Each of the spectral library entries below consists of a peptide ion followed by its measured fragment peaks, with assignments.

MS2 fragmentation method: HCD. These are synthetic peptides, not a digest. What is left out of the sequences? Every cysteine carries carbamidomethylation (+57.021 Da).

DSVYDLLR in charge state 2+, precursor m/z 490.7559
130.050 (0.01)
136.076 (0.04) Imm-Y
159.113 (0.02) internal SV-CO
175.072 (0.13) a2
175.119 (0.04) y1
184.072 (0.01)
185.056 (0.02) b2-H2O
187.108 (0.02) internal SV
203.066 (0.18) b2
235.144 (0.04) internal VY-CO
256.129 (0.09)
263.139 (0.03) internal VY
274.140 (0.03) a3
284.124 (0.35) b3-H2O
288.203 (0.04) y2
302.135 (0.09) b3
340.193 (0.03) y5^2
389.727 (0.08) y6^2
401.287 (0.09) y3
465.198 (0.01) b4
481.272 (0.01)
481.748 (0.02) prec-H2O^2
516.314 (0.32) y4
679.378 (1.00) y5
778.446 (0.20) y6
Probability correct: 99%